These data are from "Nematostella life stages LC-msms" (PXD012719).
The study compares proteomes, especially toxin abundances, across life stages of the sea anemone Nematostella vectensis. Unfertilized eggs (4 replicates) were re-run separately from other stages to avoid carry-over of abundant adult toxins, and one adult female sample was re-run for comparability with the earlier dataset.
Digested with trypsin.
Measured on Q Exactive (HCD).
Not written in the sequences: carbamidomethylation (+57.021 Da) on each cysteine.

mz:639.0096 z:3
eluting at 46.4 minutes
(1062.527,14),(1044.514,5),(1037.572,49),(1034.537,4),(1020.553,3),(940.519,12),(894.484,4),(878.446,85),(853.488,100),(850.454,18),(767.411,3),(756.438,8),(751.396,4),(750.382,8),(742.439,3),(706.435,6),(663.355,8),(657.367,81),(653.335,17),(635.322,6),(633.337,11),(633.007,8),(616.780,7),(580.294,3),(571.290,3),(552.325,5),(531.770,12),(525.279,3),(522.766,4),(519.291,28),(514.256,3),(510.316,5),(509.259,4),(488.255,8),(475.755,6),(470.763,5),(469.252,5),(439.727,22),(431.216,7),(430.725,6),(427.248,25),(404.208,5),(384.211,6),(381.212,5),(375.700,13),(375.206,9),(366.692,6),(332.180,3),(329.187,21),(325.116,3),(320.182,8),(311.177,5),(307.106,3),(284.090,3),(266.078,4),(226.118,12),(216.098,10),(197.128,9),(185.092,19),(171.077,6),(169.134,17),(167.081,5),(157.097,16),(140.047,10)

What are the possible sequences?
GASPRPSPQPSPVPQRKE
Conf.: 99%
Lower-ranked matches: none in contention

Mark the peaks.
157.097 = int SP-28, 167.081 = int SP-18, 169.134 = int PV-28, 185.092 = int SP, 197.128 = int PV, 216.098 = b3, 226.118 = int PQ, 320.182 = y5-18^2, 329.187 = y5^2, 366.692 = b8-18^2, 375.700 = b8^2, 381.212 = int PSPV, 427.248 = y7^2, 430.725 = b9-18^2, 431.216 = b9-17^2, 439.727 = b9^2, 469.252 = b5, 470.763 = y8^2, 488.255 = b10^2, 510.316 = int PQRK, 519.291 = y9^2, 522.766 = b11-18^2, 531.770 = b11^2, 571.290 = b12-18^2, 580.294 = b12^2, 633.007 = precursor-18^3, 633.337 = precursor-17^3, 635.322 = b7-18, 653.335 = b7, 657.367 = y5, 663.355 = int PRPSPQ, 706.435 = int PVPQRK, 750.382 = b8, 756.438 = y6, 850.454 = a9, 853.488 = y7, 878.446 = b9, 940.519 = y8, 1020.553 = y9-17, 1034.537 = a11, 1037.572 = y9, 1044.514 = b11-18, 1062.527 = b11

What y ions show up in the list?
y5, y6, y7, y8 and y9.

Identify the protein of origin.
UspA domain-containing protein (NEMVEDRAFT_v1g242153, A7S1A8), residues 154 to 171.

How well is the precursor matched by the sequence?
Error -0.1 ppm vs. calculated m/z 639.0097.